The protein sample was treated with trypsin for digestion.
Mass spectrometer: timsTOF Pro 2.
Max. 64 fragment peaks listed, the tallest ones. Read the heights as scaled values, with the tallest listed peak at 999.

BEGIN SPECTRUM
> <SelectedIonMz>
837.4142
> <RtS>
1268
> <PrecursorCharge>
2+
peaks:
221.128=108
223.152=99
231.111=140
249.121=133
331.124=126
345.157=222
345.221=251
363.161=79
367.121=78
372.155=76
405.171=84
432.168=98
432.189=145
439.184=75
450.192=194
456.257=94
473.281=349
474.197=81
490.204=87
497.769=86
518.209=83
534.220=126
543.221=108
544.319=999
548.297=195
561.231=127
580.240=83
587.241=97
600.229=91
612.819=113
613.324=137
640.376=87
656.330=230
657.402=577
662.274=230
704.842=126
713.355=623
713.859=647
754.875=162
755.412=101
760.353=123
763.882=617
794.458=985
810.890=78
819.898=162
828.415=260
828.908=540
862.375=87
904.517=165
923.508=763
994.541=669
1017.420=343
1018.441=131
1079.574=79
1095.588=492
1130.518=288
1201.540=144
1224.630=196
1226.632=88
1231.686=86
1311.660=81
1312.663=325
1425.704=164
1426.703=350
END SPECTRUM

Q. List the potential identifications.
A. FTNSETAEHIAQGLR (confidence 0.99)

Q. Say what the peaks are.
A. 345.221 y3 +GLR, 473.281 y4 +Q, 544.319 y5 +A, 657.402 y6 +I, 794.458 y7 +H, 923.508 y8 +E, 994.541 y9 +A, 497.769 y9 2+, 1095.588 y10 +T, 548.297 y10 2+, 1224.630 y11 +E, 612.819 y11 2+, 1311.660 y12 +S, 656.330 y12 2+, 1425.704 y13 +N, 713.355 y13 2+, 763.882 y14 2+ +T, 249.121 b2 +FT, 363.161 b3 +N, 450.192 b4 +S, 1017.420 b9, 1130.518 b10 +I, 1201.540 b11 +A, 456.257 y4-NH3, 640.376 y6-NH3, 704.842 y13-NH3 2+, 754.875 y14-H2O 2+, 231.111 b2-H2O, 345.157 b3-H2O, 432.189 b4-H2O, 561.231 b5-H2O, 662.274 b6-H2O, 221.128 a2, 828.415 p-H2O 2+, 828.908 p-NH3 2+, 331.124 internal NSE, 432.168 internal TNSE, 613.324 y11 2+ isotope, 713.859 y13 2+ isotope

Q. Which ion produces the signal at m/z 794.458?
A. Assignment for m/z 794.458: y7, i.e. the last 7 residues (HIAQGLR), charge 1+.

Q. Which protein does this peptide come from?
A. Tyrosine-protein kinase BTK (Btk, P35991), residues 601 to 615.